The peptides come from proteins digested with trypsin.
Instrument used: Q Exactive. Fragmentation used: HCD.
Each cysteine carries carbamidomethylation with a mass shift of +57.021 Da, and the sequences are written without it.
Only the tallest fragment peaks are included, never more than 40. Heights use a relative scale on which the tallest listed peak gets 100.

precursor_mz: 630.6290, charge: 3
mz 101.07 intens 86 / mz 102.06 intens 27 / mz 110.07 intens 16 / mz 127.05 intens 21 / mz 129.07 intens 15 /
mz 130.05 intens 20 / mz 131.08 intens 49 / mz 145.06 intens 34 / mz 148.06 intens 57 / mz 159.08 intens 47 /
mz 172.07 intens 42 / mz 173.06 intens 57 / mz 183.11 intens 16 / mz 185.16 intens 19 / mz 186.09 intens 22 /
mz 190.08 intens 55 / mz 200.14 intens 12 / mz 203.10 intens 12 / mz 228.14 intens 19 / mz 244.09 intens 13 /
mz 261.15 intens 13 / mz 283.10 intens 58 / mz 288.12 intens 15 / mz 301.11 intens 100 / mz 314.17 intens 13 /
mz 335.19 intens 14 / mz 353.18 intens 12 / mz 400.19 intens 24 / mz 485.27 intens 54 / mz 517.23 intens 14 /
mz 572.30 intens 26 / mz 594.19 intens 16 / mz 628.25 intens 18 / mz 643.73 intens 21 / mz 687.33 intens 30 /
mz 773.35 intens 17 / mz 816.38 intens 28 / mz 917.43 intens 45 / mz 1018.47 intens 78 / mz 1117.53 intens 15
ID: SAESAAQQVTTEDSPGPSK
Probability: 0.99
Could also be: none close
Modifications: none; Formula: C76H124N22O34; Monoisotopic mass: 1888.8650 Da; Mass error: +0.1 ppm; Explained intensity: 45%; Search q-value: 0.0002; Observed mass: 1888.865 Da
Matched peaks: y5 at 485.27; y6 +S at 572.30; y7 +D at 687.33; y8 +E at 816.38; y9 +T at 917.43; y10 +T at 1018.47; y11 +V at 1117.53; b2 +SA at 159.08; b3 +E at 288.12; b6 +SAA at 517.23; b8 +QQ at 773.35; y3-NH3 at 314.17; b7-NH3 at 628.25; a2 at 131.08; immonium Q at 101.07; immonium E at 102.06